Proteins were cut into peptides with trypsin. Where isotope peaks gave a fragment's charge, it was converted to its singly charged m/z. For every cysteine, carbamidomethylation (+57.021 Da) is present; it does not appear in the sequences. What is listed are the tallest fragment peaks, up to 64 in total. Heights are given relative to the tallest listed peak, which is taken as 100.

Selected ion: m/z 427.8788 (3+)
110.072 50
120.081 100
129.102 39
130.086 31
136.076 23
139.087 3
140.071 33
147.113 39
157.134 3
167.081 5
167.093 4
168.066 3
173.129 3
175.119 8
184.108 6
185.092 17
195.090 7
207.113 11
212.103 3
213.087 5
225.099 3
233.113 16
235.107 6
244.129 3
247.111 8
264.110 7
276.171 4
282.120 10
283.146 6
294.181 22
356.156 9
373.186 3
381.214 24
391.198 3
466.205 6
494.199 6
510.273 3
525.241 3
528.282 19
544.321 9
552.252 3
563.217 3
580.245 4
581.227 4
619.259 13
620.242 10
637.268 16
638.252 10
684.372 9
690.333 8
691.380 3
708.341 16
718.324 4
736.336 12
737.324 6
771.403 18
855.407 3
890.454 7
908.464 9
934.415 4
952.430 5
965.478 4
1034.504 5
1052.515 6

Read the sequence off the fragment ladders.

The precursor sits at m/z 427.8788 with charge 3+, so the neutral mass is 1280.615 Da.

y ladder (C-terminus first), start = water + proton (19.018):
y1 147.113: +128.095 = K
y2 294.181: +147.068 = F
y3 381.214: +87.033 = S
y4 528.282: +147.068 = F
y ion 684.372: +156.090 = a gap consistent with R, or G + V
y ion 771.403: +87.031 = S
y ion 908.464: +137.061 = H
y ion 965.478: +57.014 = G
y ion 1052.515: +87.037 = S
Difference between MH+ and the last y ion: 229.11 = a gap consistent with Q + T

From these steps alone: [229.11 Da]SGHS[156.090 Da]FSFK.

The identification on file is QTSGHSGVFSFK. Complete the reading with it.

QT accounts for the 229.11 gap (calc. 229.106).
GV accounts for the 156.090 gap (calc. 156.090).
Total: 1280.615 Da calculated, 1280.615 Da from the precursor.

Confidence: 0.99
Peak labels: 147.11 y1 | 294.18 y2 | 381.21 y3 | 528.28 y4 | 684.37 y6 | 771.40 y7 | 908.46 y8 | 965.48 y9 | 1052.52 y10 | 129.10 y1-H2O | 130.09 y1-NH3 | 276.17 y2-H2O | 510.27 y4-H2O | 890.45 y8-H2O | 1034.50 y10-H2O | 212.10 b2-H2O | 213.09 b2-NH3 | 356.16 b4-H2O | 494.20 b5-NH3 | 247.11 b5-H2O++ | 580.25 b6-H2O | 581.23 b6-NH3 | 637.27 b7-H2O | 638.25 b7-NH3 | 736.34 b8-H2O | 737.32 b8-NH3 | 207.11 int FS-CO | 225.10 int HS | 235.11 int FS | 244.13 int SGV | 264.11 int SGH-H2O | 282.12 int SGH | 391.20 int SGVF | 110.07 immonium H | 120.08 immonium F